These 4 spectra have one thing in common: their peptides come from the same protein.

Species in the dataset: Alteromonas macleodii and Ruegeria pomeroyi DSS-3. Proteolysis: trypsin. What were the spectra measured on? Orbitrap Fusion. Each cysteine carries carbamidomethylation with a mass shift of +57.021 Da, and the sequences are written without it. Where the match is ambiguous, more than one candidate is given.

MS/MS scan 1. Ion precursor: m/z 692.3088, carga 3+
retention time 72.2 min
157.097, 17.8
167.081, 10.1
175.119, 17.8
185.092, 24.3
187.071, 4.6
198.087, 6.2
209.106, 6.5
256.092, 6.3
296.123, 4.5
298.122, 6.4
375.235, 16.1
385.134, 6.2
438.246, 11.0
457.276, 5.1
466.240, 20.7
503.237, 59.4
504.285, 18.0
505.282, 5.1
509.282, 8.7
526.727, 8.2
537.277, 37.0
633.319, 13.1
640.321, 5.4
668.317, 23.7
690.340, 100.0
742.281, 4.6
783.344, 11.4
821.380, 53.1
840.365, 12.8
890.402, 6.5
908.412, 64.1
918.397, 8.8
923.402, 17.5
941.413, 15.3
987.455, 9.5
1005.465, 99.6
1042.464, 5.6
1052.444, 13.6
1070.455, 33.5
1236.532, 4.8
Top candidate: GSALHAMN[+0.9840]GTEPSMGEESIR
Probability correct: 0.99
Assignments: y1 at 175.119; y3 at 375.235; y5 at 633.319; y6 at 690.340; y7 at 821.380; y8 at 908.412; y9 at 1005.465; y9++ at 503.237; b5 at 466.240; b6 at 537.277; b7 at 668.317; b8 at 783.344; b9 at 840.365; b10 at 941.413; b11 at 1070.455; y8-H2O at 890.402; y9-H2O at 987.455; b3-H2O at 198.087; b10-H2O at 923.402; b11-H2O at 1052.444; b11-H2O++ at 526.727; b13-H2O at 1236.532; a5 at 438.246; a6 at 509.282; a7 at 640.321; a11 at 1042.464; internal PS-CO at 157.097; internal PS-H2O at 167.081; internal PS at 185.092; internal GE at 187.071

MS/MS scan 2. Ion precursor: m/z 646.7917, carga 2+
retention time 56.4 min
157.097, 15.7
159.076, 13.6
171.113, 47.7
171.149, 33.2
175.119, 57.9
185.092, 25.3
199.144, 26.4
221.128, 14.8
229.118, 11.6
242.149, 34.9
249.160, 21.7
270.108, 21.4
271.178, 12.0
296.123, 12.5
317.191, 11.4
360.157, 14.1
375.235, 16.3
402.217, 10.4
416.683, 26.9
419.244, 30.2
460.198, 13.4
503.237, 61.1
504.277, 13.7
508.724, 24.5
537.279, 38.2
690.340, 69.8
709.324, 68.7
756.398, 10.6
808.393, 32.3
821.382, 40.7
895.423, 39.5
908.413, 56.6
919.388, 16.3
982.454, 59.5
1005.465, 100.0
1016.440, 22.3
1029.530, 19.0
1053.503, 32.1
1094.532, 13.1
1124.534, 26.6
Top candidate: GTEPSMGEESIR
Probability correct: 0.99
Assignments: y1 at 175.119; y3 at 375.235; y4 at 504.277; y6 at 690.340; y7 at 821.382; y8 at 908.413; y9 at 1005.465; y9++ at 503.237; b2 at 159.076; y2-NH3 at 271.178; b3-H2O at 270.108

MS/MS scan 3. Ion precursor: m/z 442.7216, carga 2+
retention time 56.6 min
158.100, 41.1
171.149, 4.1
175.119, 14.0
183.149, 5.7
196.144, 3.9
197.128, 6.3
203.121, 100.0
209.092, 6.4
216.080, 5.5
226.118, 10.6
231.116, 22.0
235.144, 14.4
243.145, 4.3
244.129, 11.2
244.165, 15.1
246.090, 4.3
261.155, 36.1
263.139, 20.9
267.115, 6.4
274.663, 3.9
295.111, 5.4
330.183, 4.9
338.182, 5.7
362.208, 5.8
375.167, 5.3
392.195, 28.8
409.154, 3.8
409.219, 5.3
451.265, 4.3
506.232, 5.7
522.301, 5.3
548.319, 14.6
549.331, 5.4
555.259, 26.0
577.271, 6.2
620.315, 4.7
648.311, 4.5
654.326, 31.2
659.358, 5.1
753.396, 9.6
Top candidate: MVVYMNK
Probability correct: 0.99
Assignments: y2 at 261.155; y3 at 392.195; y4 at 555.259; y5 at 654.326; y6 at 753.396; b2 at 231.116; b3 at 330.183; y2-H2O at 243.145; y2-NH3 at 244.129; y3-NH3 at 375.167; a2 at 203.121; internal VY-CO at 235.144; internal MN at 246.090; internal VY at 263.139; internal YM-CO at 267.115; internal YM at 295.111; internal VVY at 362.208; internal YMN at 409.154

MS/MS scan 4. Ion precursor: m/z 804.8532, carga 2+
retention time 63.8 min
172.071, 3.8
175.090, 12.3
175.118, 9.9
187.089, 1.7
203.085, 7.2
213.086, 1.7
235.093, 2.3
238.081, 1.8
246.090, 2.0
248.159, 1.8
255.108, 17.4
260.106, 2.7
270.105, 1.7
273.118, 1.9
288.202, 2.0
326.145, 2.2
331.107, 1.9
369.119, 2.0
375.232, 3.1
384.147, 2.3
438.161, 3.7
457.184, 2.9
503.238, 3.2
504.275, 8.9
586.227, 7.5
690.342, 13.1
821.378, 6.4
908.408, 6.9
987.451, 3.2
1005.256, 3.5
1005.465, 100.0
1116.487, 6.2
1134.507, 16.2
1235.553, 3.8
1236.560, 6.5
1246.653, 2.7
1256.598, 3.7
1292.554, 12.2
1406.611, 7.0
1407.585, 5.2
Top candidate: AMNGTEPSMGEESIR
Probability correct: 0.99
Assignments: y1 at 175.118; y2 at 288.202; y3 at 375.232; y4 at 504.275; y6 at 690.342; y7 at 821.378; y8 at 908.408; y9 at 1005.465; y9++ at 503.238; y10 at 1134.507; y11 at 1235.553; y12 at 1292.554; y13 at 1406.611; b2 at 203.085; y9-H2O at 987.451; y10-H2O at 1116.487; b5-H2O at 457.184; b6-H2O at 586.227; a2 at 175.090; internal NG at 172.071; internal MN at 246.090; internal NGT-H2O at 255.108; internal NGT at 273.118

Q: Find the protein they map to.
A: Elongation factor Tu (tuf1, Q5LMR5, Ruegeria pomeroyi).

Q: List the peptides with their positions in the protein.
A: MVVYMNK (126-132), GSALHAMNGTEPSMGEESIR (168-187), AMNGTEPSMGEESIR (173-187), GTEPSMGEESIR (176-187).

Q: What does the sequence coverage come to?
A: 27 of 391 residues (7%).